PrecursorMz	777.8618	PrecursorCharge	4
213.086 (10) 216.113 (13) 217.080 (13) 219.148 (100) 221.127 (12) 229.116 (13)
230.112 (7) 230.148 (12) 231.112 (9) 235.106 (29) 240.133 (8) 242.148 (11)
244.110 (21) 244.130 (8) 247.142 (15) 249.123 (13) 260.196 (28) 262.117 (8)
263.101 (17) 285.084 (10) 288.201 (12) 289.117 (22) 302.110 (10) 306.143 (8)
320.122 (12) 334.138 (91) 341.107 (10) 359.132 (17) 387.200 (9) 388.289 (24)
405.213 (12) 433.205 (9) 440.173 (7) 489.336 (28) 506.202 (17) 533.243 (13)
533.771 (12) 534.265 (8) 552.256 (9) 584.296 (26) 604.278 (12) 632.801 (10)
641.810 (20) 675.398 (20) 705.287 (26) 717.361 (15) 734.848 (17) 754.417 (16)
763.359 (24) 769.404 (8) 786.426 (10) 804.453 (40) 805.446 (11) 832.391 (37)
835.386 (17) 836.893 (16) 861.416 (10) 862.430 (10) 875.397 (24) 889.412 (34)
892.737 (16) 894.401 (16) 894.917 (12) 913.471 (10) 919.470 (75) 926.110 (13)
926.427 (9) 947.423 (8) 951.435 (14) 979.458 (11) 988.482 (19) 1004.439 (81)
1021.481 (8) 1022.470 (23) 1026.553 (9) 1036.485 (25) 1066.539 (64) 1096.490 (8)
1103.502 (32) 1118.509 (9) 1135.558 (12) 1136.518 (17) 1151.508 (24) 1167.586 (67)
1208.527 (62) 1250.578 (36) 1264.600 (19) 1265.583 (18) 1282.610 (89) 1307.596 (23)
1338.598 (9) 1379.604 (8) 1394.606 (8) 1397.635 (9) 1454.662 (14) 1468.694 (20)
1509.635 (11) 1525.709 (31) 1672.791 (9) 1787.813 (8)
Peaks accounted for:
| m/z | ion |
|---|---|
| 260.196 | y2 |
| 388.289 | y3 |
| 489.336 | y4 |
| 675.398 | y5 |
| 804.453 | y6 |
| 919.470 | y7 |
| 1066.539 | y8 |
| 533.771 | y8^2+ |
| 1167.586 | y9 |
| 584.296 | y9^2+ |
| 1282.610 | y10 |
| 641.810 | y10^2+ |
| 1468.694 | y11 |
| 734.848 | y11^2+ |
| 1525.709 | y12 |
| 763.359 | y12^2+ |
| 1672.791 | y13 |
| 836.893 | y13^2+ |
| 1787.813 | y14 |
| 894.401 | y14^2+ |
| 835.386 | y20^3+ |
| 1338.598 | y22^2+ |
| 892.737 | y22^3+ |
| 334.138 | b3 |
| 433.205 | b4 |
| 1022.470 | b9 |
| 1208.527 | b11 |
| 786.426 | y6-18 |
| 1264.600 | y10-18 |
| 1265.583 | y10-17 |
| 632.801 | y10-18^2+ |
| 306.143 | a3 |
| 405.213 | a4 |
| 217.080 | internal-DT |
| 219.148 | internal-FV-28 |
| 221.127 | internal-TF-28 |
| 229.116 | internal-ID |
| 230.148 | internal-TK |
| 231.112 | internal-TF-18 |
| 235.106 | internal-DF-28 |
| 247.142 | internal-FV |
| 249.123 | internal-TF |
| 263.101 | internal-DF |
| 302.110 | internal-WD |
| 320.122 | internal-GDF |
| 359.132 | internal-GWD |
| 506.202 | internal-DFGW |
| 533.243 | internal-DFRN |
Best match: GEFVGDFRNDAIDFGWDTFDEE[Carbamidomethyl]TKLK [85%]
Mods: carbamidomethylation on E22
Chemical formula: C140H198N34O47
Error: +1.0 ppm
Organism: Phaeodactylum tricornutum
Measured neutral mass: 3107.418 Da
Order not fixed by the main ion series: G1-F3, G5-D6, F7-N9, D10-A11, L25-K26

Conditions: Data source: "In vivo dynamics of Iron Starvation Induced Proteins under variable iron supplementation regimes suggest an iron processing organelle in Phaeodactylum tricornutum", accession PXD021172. This sample is of Phaeodactylum tricornutum origin. Peptides were generated by digestion with trypsin. The measurements were made on Q Exactive Plus.